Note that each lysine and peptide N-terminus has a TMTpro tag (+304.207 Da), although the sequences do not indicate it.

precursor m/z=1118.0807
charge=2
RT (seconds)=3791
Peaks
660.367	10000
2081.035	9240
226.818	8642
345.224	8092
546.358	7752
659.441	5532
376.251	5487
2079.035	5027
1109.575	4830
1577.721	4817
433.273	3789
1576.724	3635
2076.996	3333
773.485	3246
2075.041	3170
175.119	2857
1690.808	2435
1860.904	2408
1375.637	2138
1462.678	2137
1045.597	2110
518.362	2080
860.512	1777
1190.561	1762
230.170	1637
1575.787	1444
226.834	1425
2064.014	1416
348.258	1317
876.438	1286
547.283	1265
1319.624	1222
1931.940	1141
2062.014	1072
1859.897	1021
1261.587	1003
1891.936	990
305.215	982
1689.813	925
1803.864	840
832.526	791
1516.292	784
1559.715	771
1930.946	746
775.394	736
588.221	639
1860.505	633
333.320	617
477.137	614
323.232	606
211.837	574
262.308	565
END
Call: AGLINSGGAAGGETDLSDAVR [very high, 99%]
Modified residues: only the fixed ones | Molecular formula: C86[13C]7H156N26[15N]2O35 | Calculated mass: 2234.1463 Da | Precursor mass error: +0.2 ppm | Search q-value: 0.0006 | Order not shown by the fragments: A10-E13, S17-D18, A19-V20
Explained peaks: 660.37 y6 | 345.22 y3 | 546.36 b3 | 659.44 b4 | 376.25 b1 | 1109.58 prec-NH3^2 | 1577.72 y17 M+1 | 433.27 b2 | 1576.72 y17 | 773.49 b5 | 175.12 y1 | 1375.64 y15 | 1462.68 y16 | 1045.60 b9 | 518.36 a3 | 860.51 b6 | 1190.56 y12 | 1575.79 b15 | 348.26 a1 | 876.44 y8 | 547.28 y5 | 1859.90 y20 | 1261.59 y13 | 305.22 tag ion | 1689.81 y18 | 775.39 y7

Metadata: Protease for the digest: trypsin. Mass spectrometer: Orbitrap Fusion Lumos.